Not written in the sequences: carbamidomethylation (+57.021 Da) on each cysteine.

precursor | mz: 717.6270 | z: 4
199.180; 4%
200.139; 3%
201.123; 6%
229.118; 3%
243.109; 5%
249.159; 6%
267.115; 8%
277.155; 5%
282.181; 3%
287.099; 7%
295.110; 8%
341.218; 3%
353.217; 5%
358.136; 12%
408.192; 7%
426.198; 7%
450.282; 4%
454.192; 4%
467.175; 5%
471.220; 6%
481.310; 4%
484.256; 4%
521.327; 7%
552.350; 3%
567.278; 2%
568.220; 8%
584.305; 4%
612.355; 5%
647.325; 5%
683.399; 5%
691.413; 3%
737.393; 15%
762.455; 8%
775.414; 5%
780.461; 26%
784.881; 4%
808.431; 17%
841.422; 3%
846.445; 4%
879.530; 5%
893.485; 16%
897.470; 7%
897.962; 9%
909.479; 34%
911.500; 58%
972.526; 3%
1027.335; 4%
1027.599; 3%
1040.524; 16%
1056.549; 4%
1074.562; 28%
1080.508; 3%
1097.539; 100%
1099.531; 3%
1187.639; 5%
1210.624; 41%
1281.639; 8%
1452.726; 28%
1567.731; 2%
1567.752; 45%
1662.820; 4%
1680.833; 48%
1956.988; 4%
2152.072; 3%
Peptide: EVAKPALAMYLLDGNALGMTASEAFKR (almost certain)
Chemical formula: C127H207N33O38S2
Cleavages seen: 14 of 26
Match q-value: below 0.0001
Organism: Sordaria macrospora
Precursor neutral mass: 2866.479 Da
Marked peaks: AK internal = 200.139, a2 = 201.123, b2 = 229.118, GNA internal = 243.109, YL-CO internal = 249.159, MY-CO internal = 267.115, YL internal = 277.155, PAL internal = 282.181, DGN internal = 287.099, MY internal = 295.110, PALA internal = 353.217, DGNA internal = 358.136, MYL internal = 408.192, y3 = 450.282, PALAM internal = 484.256, PALAMY internal = 647.325, b7-H2O = 691.413, y6 = 737.393, b8-H2O = 762.455, b8 = 780.461, y7 = 808.431, b9-H2O = 893.485, y17 2+ = 897.470, y8 = 909.479, b9 = 911.500, y9 = 1040.524, b10-H2O = 1056.549, b10 = 1074.562, y10-NH3 = 1080.508, y10 = 1097.539, b11 = 1187.639, y11 = 1210.624, y14 = 1452.726, y15 = 1567.752, y16-H2O = 1662.820, y16 = 1680.833, y18 = 1956.988

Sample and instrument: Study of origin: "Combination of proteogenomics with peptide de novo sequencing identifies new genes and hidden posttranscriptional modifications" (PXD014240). The biological material was derived from Sordaria macrospora. Sample conditions: strain: R19027 (wild type); genotype: wild type; genome: PRJNA391581; material: mycelium; time: 7 days; medium: BMM liquid medium; method: trypsin digestion, pH 8. Protein cleavage by trypsin.